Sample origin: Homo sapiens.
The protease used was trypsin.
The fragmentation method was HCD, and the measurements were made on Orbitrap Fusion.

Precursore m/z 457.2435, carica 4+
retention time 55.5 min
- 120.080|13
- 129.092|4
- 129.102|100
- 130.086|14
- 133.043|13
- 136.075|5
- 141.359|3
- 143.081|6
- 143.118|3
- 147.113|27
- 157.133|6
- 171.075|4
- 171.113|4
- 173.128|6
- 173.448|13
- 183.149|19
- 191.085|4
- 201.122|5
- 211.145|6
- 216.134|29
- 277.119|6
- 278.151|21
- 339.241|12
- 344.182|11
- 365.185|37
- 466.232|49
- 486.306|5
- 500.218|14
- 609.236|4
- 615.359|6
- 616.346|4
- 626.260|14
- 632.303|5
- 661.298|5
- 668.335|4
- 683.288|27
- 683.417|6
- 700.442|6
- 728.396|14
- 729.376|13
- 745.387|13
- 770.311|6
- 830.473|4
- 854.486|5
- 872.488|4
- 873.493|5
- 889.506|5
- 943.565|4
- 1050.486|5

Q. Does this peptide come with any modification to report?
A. Yes, it bears carbamidomethylation on C12.

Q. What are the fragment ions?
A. 147.113 -> y1; 278.151 -> y2; 365.185 -> y3; 466.232 -> y4; 626.260 -> y5; 683.288 -> y6; 770.311 -> y7; 201.122 -> b2; 943.565 -> b8; 129.102 -> y1-H2O; 130.086 -> y1-NH3; 609.236 -> y5-NH3; 173.128 -> a2; 339.241 -> KPI internal; 486.306 -> PIKF internal; 120.080 -> Imm-F; 133.043 -> Imm-C(cam)

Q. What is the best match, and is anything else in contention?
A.
1. ISKPIKFELSGC[+57.0215]TSMK: 99%

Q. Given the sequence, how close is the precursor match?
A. Theoretical m/z = 457.2442, thus error = -1.6 ppm.